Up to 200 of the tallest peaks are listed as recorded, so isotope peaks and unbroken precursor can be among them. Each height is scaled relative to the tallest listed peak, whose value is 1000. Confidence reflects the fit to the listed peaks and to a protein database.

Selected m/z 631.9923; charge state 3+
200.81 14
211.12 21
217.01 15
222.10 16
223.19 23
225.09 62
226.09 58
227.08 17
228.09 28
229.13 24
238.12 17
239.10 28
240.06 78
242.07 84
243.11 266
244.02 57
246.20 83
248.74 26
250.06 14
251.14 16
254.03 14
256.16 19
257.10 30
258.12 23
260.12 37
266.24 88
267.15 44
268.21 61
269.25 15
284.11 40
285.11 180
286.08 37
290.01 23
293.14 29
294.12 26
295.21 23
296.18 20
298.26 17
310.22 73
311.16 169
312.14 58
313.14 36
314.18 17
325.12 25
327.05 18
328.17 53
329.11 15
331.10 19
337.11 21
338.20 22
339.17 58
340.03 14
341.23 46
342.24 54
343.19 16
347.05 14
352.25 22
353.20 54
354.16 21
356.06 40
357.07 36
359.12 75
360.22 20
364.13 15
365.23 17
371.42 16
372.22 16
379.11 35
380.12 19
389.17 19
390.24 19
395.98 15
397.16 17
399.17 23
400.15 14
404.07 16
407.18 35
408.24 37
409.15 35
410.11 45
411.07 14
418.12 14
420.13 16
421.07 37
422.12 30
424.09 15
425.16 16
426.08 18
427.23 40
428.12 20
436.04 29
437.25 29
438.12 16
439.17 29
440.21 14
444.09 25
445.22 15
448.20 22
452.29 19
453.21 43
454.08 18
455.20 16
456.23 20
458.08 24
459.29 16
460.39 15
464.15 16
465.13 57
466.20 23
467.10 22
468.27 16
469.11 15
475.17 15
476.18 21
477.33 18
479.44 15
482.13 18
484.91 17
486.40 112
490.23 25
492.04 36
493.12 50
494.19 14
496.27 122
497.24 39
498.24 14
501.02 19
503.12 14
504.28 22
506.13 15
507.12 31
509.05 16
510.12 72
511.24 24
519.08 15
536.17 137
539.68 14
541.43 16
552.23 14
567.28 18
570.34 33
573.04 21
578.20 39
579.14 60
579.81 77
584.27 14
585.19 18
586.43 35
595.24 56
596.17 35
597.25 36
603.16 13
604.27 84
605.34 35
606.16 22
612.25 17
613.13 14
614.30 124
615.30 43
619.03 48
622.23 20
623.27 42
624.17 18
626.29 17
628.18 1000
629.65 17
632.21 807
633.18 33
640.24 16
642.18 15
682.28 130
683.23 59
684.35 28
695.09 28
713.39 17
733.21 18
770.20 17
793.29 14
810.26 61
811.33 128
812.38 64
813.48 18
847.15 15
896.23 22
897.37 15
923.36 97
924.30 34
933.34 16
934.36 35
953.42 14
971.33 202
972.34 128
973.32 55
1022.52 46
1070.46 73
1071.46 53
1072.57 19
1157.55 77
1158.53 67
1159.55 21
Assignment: ANGLNGIPSVC(cam)ESVHIAR [confident]
Taxon: Bacillus subtilis | Neutral mass: 1892.955 Da | Stretches of unproven order: A1-G3, N5-I7, A17-R18
Peak labels:
  243.11 b3+
  246.20 y2+
  356.06 b4+
  359.12 y3+
  360.22 y3+ M+1
  486.40 y8++
  496.27 y4+
  497.24 y4+ M+1
  536.17 y9++
  595.24 y5+
  622.23 b7-H2O+
  628.18 y11++
  682.28 y6+
  683.23 y6+ M+1
  811.33 y7+
  812.38 y7+ M+1
  923.36 b10+
  924.30 b10+ M+1
  971.33 y8+
  972.34 y8+ M+1
  1070.46 y9+
  1071.46 y9+ M+1
  1157.55 y10+
  1158.53 y10+ M+1

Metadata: Sample: Bacillus subtilis subsp. subtilis NCIB 3610 = ATCC 6051 = DSM 10. The sample: strain: NCIB 3610; material: pellicle biofilm cells; time: 32 h. Proteins were proteolysed with trypsin. Acquired with HCD fragmentation. Fragment masses are of low resolution, good to about 0.5 m/z.